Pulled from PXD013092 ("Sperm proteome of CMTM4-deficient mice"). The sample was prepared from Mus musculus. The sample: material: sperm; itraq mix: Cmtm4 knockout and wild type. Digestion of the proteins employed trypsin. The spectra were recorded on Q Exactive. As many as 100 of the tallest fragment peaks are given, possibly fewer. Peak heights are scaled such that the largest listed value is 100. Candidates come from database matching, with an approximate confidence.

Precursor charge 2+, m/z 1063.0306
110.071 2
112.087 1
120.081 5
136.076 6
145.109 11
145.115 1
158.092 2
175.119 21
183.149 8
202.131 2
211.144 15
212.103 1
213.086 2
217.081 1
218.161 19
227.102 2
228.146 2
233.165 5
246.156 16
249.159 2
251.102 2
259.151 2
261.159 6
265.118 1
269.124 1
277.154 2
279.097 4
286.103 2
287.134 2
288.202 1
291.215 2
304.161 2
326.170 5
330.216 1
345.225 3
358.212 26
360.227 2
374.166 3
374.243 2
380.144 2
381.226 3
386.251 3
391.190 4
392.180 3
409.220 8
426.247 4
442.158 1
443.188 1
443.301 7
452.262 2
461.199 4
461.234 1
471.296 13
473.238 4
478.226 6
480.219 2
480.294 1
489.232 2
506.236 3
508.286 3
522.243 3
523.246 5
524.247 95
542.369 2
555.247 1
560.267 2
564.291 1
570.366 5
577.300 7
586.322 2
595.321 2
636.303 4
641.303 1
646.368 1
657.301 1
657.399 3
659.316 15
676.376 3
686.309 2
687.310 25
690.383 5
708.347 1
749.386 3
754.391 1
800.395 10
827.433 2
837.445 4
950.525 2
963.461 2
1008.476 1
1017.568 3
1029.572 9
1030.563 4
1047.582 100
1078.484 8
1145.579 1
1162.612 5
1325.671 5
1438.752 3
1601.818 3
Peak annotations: y1 at 175.119, y2 at 304.161, y3 at 391.190, y4 at 478.226, y6 at 690.383, y7 at 837.445, y8 at 950.525, y9 at 1047.582, y10 at 1162.612, y11 at 1325.671, y12 at 1438.752, y13 at 1601.818, b1 at 246.156, b2 at 409.220, b3 at 524.247, b4 at 687.310, b5 at 800.395, b6 at 963.461, b7 at 1078.484, y1-NH3 at 158.092, y2-NH3 at 287.134, y3-NH3 at 374.166, y4-NH3 at 461.199, y5-NH3 at 560.267, y9-H2O at 1029.572, y9-NH3 at 1030.563, y10-NH3 at 1145.579, b3-H2O at 506.236, a1 at 218.161, a2 at 381.226, a4 at 659.316, internal PL-CO at 183.149, internal PL at 211.144, internal DP at 213.086, internal SE at 217.081, internal LF-CO at 233.165, internal YL-CO at 249.159, internal YD-CO at 251.102, internal LF at 261.159, internal YL at 277.154, internal YD at 279.097, internal DPL at 326.170, internal PLF at 358.212, internal FIV at 360.227, internal LFI at 374.243, internal DYL at 392.180, internal YDY at 442.158, internal PLFI at 471.296, internal DPLF at 473.238, internal LYDP at 489.232, internal YDYL at 555.247, internal PLFIV at 570.366, internal PLFIVS at 657.399, imm(R-NH3) at 112.087, imm(F) at 120.081, imm(Y) at 136.076, tag ion at 145.109
Peptide matches:
1. (itraq4)-TYDYLYDPLFIVSSER (99%)
Mods: an iTRAQ 4-plex tag on the N-terminus
Molecular formula: C97[13C]3H145N20[15N]O30
Bonds covered: 14 of 15
Source protein: Cilia- and flagella-associated protein 91 (Cfap91, Q8BRC6)
Location: 35-50
Order not fixed by the main ion series: I11-V12